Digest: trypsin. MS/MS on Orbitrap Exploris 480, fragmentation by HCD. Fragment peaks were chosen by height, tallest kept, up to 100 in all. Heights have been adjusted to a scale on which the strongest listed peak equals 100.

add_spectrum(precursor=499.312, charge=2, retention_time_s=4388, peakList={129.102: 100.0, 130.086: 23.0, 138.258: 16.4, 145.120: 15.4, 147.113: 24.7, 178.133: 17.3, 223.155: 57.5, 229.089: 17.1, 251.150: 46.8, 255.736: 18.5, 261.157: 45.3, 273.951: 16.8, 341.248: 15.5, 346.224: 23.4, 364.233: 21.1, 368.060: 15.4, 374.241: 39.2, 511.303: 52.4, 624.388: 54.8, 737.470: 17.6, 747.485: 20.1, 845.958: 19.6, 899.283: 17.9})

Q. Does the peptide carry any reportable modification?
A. Modifications to report: none.

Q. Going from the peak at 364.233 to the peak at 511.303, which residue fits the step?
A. Peak-to-peak difference 147.070; matches phenylalanine (F), residue mass 147.068.

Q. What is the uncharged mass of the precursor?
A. Result 996.609 Da; calc: (m/z − 1.00728) × 2.

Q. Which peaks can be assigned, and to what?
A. 147.113: y1; 261.157: y2; 374.241: y3; 747.485: y6; 251.150: b2; 364.233: b3; 511.303: b4; 624.388: b5; 737.470: b6; 129.102: y1-H2O; 130.086: y1-NH3; 346.224: b3-H2O; 223.155: a2

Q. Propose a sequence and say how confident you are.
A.
1) HLIFILNK	confident, 99%

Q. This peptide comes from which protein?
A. Nucleolar GTP-binding protein 2 (LOC113501444, A0A7E5WCK4), residues 254 to 261.